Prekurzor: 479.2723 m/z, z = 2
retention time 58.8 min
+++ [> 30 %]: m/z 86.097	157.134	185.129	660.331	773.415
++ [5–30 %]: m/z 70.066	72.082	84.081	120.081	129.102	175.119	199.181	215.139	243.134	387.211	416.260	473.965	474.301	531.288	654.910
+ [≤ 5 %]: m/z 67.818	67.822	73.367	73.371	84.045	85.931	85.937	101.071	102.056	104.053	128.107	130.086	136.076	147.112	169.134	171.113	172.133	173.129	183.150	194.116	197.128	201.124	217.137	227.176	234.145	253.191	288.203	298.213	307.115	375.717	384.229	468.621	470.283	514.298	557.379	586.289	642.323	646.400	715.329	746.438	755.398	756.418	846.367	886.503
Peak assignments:
| m/z | ion |
|---|---|
| 175.119 | y1 |
| 288.203 | y2 |
| 416.260 | y3 |
| 531.288 | y4 |
| 660.331 | y5 |
| 773.415 | y6 |
| 387.211 | y6^2+ |
| 886.503 | y7 |
| 185.129 | b2 |
| 298.213 | b3 |
| 642.323 | y5-H2O |
| 755.398 | y6-H2O |
| 157.134 | a2 |
| 199.181 | LL-CO internal |
| 215.139 | LE-CO internal |
| 227.176 | LL internal |
| 243.134 | LE internal |
| 84.045 | E-H2O immonium |
| 86.097 | L/I immonium |
| 101.071 | Q immonium |
| 102.056 | E immonium |
Potential peptides:
1. ALLEDQLR, probability 99%
Modifications: none | Formula: C41H72N12O14 | Calculated mass: 956.5291 Da | Bond coverage: 7 of 7 | Protein's organism: Pristionchus pacificus | Neutral mass: 956.530 Da | Order not fixed by the main ion series: none

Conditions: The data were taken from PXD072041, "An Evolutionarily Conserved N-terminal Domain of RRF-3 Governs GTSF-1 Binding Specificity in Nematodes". Species in the dataset: Caenorhabditis briggsae and Pristionchus pacificus. Experimental condition: material: whole animals (gravid adults); genotype: wild type; treatment: IgG control (rabbit IgG); time: adult; extract: immunoprecipitation. Protease used: trypsin. The instrument was Q Exactive Plus, and the fragmentation method was HCD.